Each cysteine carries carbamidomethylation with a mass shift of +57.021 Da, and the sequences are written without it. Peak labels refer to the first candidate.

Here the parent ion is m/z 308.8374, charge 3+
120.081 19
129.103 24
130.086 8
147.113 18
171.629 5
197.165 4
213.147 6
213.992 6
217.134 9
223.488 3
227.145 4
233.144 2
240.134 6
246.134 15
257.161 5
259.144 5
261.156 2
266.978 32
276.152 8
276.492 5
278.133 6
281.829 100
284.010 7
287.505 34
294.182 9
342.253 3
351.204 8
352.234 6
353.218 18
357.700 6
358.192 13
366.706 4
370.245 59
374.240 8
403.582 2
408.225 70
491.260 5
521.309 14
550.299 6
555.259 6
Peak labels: y1 (147.113) | y2 (294.182) | y3 (351.204) | y4 (408.225) | y5 (555.259) | y5^2 (278.133) | b2 (257.161) | b3 (370.245) | b4^2 (259.144) | y1-H2O (129.103) | y1-NH3 (130.086) | y5-CH4SO (491.260) | y5-CH4SO^2 (246.134) | b2-NH3 (240.134) | b3-H2O (352.234) | b3-NH3 (353.218) | a3 (342.253) | prec-CH4SO^3 (287.505) | imm(F) (120.081)
What it could be:
1. KQIM(ox)GGFK 0.99
Modified residues: oxidation on M4 | Calculated mass: 923.4899 Da | Matched intensity: 57% | Bonds covered: 6 of 7 | Protein match: Protein kinase C and casein kinase substrate in neurons protein 1 (PACSIN1, Q9BY11) | Protein positions: 123-130 | Species: Homo sapiens | Stretches of unproven order: K1-Q2

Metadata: Organism(s): Homo sapiens. Fragmented using HCD.